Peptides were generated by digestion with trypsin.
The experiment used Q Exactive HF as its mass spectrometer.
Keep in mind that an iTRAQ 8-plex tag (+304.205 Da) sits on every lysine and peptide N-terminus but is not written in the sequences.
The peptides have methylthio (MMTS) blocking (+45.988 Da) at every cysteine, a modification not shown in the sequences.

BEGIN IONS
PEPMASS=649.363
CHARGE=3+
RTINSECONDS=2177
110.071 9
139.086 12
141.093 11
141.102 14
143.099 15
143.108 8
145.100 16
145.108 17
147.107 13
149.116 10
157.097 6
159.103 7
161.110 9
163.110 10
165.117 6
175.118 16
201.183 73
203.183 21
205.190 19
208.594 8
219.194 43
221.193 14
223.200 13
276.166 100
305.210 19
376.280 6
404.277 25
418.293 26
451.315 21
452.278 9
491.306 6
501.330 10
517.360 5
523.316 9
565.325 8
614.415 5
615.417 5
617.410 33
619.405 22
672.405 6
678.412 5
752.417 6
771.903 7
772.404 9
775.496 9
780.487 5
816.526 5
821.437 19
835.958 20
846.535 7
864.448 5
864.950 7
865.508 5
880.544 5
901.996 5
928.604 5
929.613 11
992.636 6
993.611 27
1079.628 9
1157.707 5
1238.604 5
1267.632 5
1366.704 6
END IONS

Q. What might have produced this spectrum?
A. VSFGGLKEEDTR
Confidence: 0.99

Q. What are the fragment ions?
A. y1 (175.118); y2 (276.166); cleaved tag (305.210); a1 (376.280); b1 (404.277); b2 (491.306); b5 (752.417); y11^2 (771.903); y11^2 13C (772.404); b10^2 (835.958); b6 (865.508)

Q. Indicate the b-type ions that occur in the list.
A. b1, b2, b5, b6 and b10.

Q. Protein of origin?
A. Aminotransferase class I/classII large domain-containing protein (LOC123060482, A0A3B6ECH5), residues 363 to 374 (not unique: other genes encoding it, 2).

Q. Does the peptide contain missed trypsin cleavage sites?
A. 1, on the C-terminal side of K7.

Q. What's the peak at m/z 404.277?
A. m/z 404.277 is due to b1, that is, the first residue (V), charge 1+.